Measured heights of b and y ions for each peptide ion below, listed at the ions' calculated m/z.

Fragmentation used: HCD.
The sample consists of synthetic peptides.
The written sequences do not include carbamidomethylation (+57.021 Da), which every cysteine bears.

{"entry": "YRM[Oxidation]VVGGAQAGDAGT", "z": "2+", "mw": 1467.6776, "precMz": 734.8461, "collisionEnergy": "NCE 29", "mzs": [120.066,177.087,248.124,320.172,363.151,390.197,420.173,425.716,467.207,489.745,491.210,525.263,553.774,566.276,611.288,619.268,646.806,665.344,675.317,690.305,722.365,779.387,804.348,850.424,903.417,978.483,1049.520,1106.541,1221.568,1292.605], "intensities": [100,160,80,90,50,30,90,150,60,440,180,370,80,260,480,80,150,1000,130,20,190,180,90,520,40,680,430,180,330,130], "ann": ["y1","y2","y3","b2","y4","b7(2+)","y5","b8(2+)","b3","b9(2+)","y6","b10(2+)","b11(2+)","b4","b12(2+)","y7","b13(2+)","b5","b14(2+)","y8","b6","b7","y10","b8","y11","b9","b10","b11","b12","b13"]}

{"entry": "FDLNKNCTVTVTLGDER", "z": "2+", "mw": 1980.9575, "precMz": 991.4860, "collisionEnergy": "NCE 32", "mzs": [175.119,263.103,304.162,376.187,476.210,490.230,589.294,597.285,618.325,690.342,732.367,746.875,789.410,803.896,860.438,890.458,917.952,989.526,1090.574,1193.562,1250.604,1292.630,1364.647,1492.742,1606.785,1678.811], "intensities": [470,230,940,110,270,120,140,60,90,490,150,190,180,110,130,530,80,300,350,70,490,110,1000,130,90,80], "ann": ["y1","b2","y2","b3","y4","b4","y5","b10(2+)","b5","y6","b6","y13(2+)","y7","y14(2+)","y15(2+)","y8","y16(2+)","y9","y10","b10","y11","b11","y12","y13","y14","b15"]}

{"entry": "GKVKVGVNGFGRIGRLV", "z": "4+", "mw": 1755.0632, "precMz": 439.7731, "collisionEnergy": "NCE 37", "mzs": [118.086,186.124,231.170,285.192,385.753,387.271,413.287,438.266,444.293,459.288,487.798,491.300,509.307,512.355,544.820,557.377,569.377,600.354,622.865,672.399,736.446], "intensities": [110,250,100,150,170,20,20,150,130,90,430,40,20,20,700,120,70,20,1000,900,120], "ann": ["y1","b2","y2","b3","y7(2+)","y3","b4","b13(3+)","y4","y8(2+)","y9(2+)","y14(3+)","b15(3+)","b5","y10(2+)","y5","b6","b12(2+)","y12(2+)","y13(2+)","y14(2+)"]}

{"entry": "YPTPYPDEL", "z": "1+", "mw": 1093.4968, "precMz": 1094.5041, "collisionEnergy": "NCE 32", "mzs": [261.123,362.171,376.171,459.224,473.224,622.287,636.288,733.340,834.388,931.441,963.409], "intensities": [350,190,50,110,1000,110,150,250,80,20,10], "ann": ["b2","b3","y3","b4","y4","b5","y5","y6","y7","y8","b8"]}

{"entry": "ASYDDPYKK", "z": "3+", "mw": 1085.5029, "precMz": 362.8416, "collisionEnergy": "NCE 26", "mzs": [147.113,159.076,268.166,275.208,325.679,383.193,438.271,464.724,508.240,535.324,650.351,765.378,928.441], "intensities": [130,170,280,170,50,90,110,340,270,1000,290,770,40], "ann": ["y1","b2","y4(2+)","y2","y5(2+)","y6(2+)","y3","y7(2+)","y8(2+)","y4","y5","y6","y7"]}

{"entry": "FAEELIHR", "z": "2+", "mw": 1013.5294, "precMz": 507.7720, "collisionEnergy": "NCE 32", "mzs": [175.119,219.113,269.677,312.178,334.198,348.155,398.719,425.262,434.238,477.198,538.346,590.282,667.389,703.366,796.431,867.468], "intensities": [480,590,30,340,40,130,110,390,190,90,460,50,580,20,1000,460], "ann": ["y1","b2","y4(2+)","y2","y5(2+)","b3","y6(2+)","y3","y7(2+)","b4","y4","b5","y5","b6","y6","y7"]}

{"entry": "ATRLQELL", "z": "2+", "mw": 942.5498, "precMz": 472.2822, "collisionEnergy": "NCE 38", "mzs": [132.102,173.092,245.186,285.672,329.193,350.193,442.277,570.336,699.378,771.472,812.462], "intensities": [240,30,60,20,120,10,80,320,1000,20,90], "ann": ["y1","b2","y2","b5(2+)","b3","b6(2+)","b4","b5","b6","y6","b7"]}

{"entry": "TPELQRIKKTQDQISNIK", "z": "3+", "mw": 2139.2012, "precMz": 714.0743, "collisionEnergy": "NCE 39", "mzs": [147.113,199.108,260.197,328.150,374.240,441.234,461.272,547.838,574.356,702.414,719.904,725.394,783.934,817.441,838.478,907.036,941.013,966.573,1046.548], "intensities": [1000,730,390,260,180,60,510,70,110,140,100,170,140,180,80,90,100,210,110], "ann": ["y1","b2","y2","b3","y3","b4","y4","b9(2+)","y5","y6","b12(2+)","b6","b13(2+)","y7","b7","y15(2+)","b16(2+)","b8","y9"]}

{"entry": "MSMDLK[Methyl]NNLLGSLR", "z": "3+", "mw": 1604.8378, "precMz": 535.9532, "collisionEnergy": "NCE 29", "mzs": [175.119,219.080,273.174,375.235,432.257,465.147,474.717,514.814,531.260,545.341,571.356,628.870,658.425,694.390,737.906,772.468,834.385,886.510,948.428,1061.512], "intensities": [40,130,20,20,360,20,60,70,20,340,430,270,20,560,1000,20,20,60,110,40], "ann": ["y1","b2","y5(2+)","y3","y4","b4","b8(2+)","y9(2+)","b9(2+)","y5","y10(2+)","y11(2+)","y6","y12(2+)","y13(2+)","y7","b7","y8","b8","b9"]}

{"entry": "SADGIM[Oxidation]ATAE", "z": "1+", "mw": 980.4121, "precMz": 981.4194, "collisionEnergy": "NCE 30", "mzs": [148.060,159.076,274.103,331.125,444.209,538.218,591.244,662.281,763.329], "intensities": [244,267,156,1000,678,911,667,622,222], "ann": ["y1","b2","b3","b4","b5","y5","b6","b7","b8"]}

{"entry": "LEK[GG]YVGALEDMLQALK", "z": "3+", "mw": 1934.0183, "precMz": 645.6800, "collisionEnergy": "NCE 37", "mzs": [147.113,243.134,260.197,331.234,438.235,459.293,485.272,572.377,616.812,648.335,703.417,747.404,804.425,818.444,875.462,947.487,988.546,1060.571,1131.608,1188.629,1232.616,1287.698], "intensities": [390,410,280,540,30,480,240,570,20,170,460,210,170,1000,710,860,80,170,30,120,30,30], "ann": ["y1","b2","y2","y3","b7(2+)","y4","b3","y5","b10(2+)","b4","y6","b5","b6","y7","b7","y8","b8","y9","y10","y11","b10","y12"]}